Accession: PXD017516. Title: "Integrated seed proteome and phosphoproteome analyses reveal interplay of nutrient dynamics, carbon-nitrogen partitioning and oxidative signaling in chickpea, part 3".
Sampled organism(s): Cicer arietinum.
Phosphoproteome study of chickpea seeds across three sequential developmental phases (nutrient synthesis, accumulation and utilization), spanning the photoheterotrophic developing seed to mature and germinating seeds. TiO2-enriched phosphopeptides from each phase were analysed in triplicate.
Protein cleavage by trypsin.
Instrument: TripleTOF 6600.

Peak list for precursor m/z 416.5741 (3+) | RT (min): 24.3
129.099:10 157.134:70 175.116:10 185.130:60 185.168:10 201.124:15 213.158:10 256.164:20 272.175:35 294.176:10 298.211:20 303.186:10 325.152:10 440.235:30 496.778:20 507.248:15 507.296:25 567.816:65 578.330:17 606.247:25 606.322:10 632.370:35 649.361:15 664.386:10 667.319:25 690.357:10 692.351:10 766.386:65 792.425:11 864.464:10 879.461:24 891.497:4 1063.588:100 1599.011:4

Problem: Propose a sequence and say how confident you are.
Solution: LAALLVEHEPR
Match confidence: firm, 99%
Alternative assignments: -

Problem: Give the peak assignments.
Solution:
* 157.134 = a2
* 175.116 = y1
* 185.130 = b2
* 213.158 = int LV
* 256.164 = b3
* 272.175 = y2
* 298.211 = int ALL
* 325.152 = y5-H2O++
* 440.235 = y7++
* 496.778 = y8++
* 567.816 = y10++
* 667.319 = y5
* 766.386 = y6
* 879.461 = y7
* 1063.588 = y9